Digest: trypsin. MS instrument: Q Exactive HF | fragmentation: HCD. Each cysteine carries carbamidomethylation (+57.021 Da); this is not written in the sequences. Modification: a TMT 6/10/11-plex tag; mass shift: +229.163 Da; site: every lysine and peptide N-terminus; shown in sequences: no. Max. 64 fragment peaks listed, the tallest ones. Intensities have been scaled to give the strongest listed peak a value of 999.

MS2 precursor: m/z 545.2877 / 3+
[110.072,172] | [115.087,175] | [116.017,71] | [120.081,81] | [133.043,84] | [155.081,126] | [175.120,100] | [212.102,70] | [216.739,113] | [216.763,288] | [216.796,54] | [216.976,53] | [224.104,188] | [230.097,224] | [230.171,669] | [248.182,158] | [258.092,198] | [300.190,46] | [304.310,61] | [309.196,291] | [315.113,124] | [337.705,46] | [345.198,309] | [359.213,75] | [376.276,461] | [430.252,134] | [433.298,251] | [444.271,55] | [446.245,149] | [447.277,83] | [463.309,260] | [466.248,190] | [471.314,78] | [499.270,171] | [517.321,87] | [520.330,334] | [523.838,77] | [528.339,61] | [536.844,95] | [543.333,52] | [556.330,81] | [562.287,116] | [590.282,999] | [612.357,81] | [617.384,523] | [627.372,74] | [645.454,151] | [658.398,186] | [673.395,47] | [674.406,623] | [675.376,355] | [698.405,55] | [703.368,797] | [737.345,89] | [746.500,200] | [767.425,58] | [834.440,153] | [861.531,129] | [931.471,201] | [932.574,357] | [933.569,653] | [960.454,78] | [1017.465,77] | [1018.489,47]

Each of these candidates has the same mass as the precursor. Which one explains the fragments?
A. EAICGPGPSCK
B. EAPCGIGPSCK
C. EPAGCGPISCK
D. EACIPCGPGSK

Option D, EACIPCGPGSK.

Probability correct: 99%
Ion assignments:
y1	376.276
y2	463.309
y3	520.330
y4	617.384
y4(2+)	309.196
y5	674.406
y5(2+)	337.705
y6	834.440
y7(2+)	466.248
b1	359.213
b2	430.252
b3	590.282
b4	703.368
b6	960.454
b7	1017.465
y4-18(2+)	300.190
a3	562.287
a4	675.376
internal GP	155.081
internal GPG	212.102
internal PC-28	230.097
internal PC	258.092
internal PCG	315.113
imm C(cam)	133.043
whole tag	230.171